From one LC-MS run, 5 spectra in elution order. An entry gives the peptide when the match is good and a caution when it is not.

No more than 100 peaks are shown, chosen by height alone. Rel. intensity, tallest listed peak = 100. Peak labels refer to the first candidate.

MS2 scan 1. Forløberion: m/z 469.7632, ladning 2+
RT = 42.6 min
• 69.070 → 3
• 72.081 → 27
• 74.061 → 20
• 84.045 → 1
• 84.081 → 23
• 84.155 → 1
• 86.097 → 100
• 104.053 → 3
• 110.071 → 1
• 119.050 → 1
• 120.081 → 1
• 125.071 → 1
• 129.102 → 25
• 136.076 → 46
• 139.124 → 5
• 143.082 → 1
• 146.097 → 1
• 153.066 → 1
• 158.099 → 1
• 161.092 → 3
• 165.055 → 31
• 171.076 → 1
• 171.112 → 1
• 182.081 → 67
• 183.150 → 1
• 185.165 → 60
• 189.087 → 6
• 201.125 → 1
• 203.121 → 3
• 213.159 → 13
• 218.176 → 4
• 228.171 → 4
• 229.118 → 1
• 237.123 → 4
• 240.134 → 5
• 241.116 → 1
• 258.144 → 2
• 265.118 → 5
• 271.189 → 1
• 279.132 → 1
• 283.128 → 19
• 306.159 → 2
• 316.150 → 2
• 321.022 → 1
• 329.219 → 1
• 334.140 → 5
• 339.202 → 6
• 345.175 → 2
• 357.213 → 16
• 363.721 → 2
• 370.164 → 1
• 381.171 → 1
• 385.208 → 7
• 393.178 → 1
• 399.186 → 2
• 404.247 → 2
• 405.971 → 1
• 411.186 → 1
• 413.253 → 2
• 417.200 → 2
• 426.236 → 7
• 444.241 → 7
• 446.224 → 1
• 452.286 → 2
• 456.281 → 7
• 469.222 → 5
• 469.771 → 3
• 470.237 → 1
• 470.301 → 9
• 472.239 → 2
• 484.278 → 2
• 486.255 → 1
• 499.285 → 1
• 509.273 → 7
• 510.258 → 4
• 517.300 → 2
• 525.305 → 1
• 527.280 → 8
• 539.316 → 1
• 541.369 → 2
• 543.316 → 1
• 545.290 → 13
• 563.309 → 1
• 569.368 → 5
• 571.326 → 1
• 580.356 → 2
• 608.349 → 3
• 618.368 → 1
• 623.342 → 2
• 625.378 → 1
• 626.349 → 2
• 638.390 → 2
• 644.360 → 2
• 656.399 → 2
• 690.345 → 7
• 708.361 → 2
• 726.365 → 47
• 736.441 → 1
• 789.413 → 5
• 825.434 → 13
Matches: unidentified

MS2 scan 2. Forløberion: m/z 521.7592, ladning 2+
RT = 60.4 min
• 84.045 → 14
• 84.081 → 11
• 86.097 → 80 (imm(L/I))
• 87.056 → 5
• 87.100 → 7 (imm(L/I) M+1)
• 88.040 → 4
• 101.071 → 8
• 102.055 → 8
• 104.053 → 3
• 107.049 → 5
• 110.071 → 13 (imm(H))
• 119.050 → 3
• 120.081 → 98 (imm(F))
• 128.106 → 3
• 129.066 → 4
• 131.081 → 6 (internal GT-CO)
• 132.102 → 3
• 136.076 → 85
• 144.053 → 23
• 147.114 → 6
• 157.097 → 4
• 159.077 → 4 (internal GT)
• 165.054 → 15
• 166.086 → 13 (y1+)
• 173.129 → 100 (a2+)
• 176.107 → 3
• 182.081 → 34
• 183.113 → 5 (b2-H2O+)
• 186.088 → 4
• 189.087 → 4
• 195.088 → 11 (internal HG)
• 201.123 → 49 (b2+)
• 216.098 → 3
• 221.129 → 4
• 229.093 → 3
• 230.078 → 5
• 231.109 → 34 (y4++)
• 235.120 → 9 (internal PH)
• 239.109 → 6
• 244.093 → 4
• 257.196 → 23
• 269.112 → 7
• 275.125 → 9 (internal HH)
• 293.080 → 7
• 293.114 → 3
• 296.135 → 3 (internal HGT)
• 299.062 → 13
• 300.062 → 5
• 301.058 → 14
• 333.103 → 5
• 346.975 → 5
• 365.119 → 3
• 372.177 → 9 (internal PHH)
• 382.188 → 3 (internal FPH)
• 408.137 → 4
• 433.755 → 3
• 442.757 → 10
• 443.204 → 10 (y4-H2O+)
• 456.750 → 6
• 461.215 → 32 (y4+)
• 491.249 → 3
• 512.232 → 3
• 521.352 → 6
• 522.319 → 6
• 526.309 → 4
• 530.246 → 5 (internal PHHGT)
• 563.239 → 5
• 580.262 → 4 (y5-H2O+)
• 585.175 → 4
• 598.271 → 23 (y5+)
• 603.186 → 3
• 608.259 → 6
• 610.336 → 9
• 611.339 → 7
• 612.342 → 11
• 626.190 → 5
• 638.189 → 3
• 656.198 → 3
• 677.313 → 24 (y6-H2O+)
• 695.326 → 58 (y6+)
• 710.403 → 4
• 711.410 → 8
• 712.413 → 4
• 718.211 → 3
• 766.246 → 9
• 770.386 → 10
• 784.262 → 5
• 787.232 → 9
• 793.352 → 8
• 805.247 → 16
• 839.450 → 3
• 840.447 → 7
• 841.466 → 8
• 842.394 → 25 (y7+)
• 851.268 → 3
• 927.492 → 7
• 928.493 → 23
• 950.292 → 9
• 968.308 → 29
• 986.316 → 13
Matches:
1. SLFPHHGTF (fairly confident)
Formula: C50H67N13O12
Precursor error: +0.6 ppm
Bonds covered: 5 of 8

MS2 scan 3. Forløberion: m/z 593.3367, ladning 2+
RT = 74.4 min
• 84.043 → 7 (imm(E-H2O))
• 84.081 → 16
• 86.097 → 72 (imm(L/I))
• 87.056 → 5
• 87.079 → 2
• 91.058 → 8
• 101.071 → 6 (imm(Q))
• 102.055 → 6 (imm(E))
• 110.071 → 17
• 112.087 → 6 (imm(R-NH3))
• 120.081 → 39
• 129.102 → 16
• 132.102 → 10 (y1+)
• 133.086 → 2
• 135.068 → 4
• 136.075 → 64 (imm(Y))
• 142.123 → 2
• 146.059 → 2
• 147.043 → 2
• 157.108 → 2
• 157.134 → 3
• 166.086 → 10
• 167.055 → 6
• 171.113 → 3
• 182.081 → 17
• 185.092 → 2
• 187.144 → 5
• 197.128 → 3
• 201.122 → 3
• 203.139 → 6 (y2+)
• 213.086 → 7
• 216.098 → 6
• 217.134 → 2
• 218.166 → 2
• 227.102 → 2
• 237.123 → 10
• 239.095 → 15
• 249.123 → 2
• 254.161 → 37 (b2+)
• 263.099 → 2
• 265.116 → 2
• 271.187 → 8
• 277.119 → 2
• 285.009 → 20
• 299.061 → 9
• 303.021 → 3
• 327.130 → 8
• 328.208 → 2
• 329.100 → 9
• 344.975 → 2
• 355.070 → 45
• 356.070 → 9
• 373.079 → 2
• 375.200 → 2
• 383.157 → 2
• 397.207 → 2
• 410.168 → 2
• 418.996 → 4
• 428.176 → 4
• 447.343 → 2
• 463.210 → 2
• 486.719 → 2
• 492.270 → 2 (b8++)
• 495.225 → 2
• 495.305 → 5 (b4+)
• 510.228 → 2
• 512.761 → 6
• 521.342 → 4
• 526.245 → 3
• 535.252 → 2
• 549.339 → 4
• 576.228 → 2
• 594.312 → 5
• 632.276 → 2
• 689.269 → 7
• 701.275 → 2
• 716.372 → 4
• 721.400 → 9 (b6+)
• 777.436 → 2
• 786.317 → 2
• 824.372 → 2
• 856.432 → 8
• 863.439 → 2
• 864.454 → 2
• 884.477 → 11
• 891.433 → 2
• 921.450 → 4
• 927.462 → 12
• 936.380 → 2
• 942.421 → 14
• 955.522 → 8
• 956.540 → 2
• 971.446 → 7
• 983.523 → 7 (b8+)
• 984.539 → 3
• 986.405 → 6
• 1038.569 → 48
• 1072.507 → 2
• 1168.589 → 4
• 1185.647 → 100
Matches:
1. RPLQPEYVAL (doubtful)

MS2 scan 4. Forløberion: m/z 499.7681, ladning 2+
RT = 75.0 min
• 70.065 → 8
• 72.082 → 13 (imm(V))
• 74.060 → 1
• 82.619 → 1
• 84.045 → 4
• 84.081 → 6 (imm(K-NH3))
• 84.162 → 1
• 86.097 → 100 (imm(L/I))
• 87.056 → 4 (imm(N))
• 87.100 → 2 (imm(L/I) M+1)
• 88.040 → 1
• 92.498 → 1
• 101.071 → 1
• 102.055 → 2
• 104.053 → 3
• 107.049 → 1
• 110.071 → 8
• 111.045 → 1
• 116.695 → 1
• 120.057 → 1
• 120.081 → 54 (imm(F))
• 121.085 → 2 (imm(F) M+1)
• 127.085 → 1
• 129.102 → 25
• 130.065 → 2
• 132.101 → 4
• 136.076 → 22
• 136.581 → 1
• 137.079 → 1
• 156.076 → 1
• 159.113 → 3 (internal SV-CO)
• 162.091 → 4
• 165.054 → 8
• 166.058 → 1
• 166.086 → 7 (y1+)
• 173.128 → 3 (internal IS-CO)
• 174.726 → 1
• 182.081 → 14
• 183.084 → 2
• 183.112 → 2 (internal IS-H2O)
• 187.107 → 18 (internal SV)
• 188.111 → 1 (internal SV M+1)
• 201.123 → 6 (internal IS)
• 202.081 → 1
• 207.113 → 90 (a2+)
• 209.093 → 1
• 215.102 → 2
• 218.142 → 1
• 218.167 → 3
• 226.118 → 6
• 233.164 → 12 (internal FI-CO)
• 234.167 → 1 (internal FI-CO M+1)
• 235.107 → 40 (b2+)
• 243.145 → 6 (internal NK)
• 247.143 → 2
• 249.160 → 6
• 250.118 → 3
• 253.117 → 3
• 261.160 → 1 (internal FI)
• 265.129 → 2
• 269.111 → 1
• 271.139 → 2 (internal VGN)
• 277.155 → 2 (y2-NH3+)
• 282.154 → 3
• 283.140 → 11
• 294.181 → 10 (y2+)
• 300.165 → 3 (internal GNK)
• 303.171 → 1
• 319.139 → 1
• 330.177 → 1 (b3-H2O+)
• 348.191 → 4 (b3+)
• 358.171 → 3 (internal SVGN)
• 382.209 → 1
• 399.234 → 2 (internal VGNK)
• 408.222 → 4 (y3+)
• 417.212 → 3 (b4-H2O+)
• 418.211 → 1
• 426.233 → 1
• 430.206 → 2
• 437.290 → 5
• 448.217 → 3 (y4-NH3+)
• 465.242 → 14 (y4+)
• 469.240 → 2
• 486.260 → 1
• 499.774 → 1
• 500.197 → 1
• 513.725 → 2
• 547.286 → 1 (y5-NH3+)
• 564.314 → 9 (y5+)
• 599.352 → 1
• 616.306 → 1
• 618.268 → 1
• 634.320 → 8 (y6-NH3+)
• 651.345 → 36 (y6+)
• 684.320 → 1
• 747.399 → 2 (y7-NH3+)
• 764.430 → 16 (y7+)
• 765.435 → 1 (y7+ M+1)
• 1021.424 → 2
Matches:
1. SFISVGNKF (confident)
Formula: C47H71N11O13
Precursor error: -1.6 ppm
Bonds covered: 7 of 8

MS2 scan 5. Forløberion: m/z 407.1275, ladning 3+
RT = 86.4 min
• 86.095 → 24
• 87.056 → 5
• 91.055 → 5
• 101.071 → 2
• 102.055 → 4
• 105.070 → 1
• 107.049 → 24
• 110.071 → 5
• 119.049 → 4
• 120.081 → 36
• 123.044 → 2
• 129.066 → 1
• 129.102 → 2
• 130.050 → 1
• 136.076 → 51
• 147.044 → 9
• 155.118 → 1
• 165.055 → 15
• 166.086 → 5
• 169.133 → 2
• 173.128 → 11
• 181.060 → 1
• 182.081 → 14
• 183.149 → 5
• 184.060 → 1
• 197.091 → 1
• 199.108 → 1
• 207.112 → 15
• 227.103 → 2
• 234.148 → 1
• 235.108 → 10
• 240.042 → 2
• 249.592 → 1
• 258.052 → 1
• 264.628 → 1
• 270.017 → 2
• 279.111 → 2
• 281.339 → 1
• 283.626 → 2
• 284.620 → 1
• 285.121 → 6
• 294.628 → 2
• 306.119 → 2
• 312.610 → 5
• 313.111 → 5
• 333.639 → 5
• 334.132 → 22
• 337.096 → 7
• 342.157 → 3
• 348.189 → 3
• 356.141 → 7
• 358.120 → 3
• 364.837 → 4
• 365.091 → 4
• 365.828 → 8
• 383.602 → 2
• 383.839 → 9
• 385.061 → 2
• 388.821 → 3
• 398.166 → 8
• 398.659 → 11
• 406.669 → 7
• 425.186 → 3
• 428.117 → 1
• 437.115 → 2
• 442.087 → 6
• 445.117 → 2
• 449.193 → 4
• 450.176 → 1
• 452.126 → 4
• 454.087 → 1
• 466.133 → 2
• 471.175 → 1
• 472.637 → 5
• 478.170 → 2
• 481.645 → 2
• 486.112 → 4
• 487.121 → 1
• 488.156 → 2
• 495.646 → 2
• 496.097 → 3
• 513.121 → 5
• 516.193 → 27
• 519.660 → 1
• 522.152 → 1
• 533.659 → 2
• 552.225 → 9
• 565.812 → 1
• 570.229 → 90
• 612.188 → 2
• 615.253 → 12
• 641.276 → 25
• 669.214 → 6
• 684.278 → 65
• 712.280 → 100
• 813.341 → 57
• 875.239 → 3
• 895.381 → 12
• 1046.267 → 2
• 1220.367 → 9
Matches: unassigned

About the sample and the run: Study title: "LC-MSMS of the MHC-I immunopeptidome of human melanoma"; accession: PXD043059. This one is from Homo sapiens. Conditions of this sample: extract: MHC class I immunoprecipitated peptides. The analysis was done without digesting the sample with a protease. Instrument = orbitrap.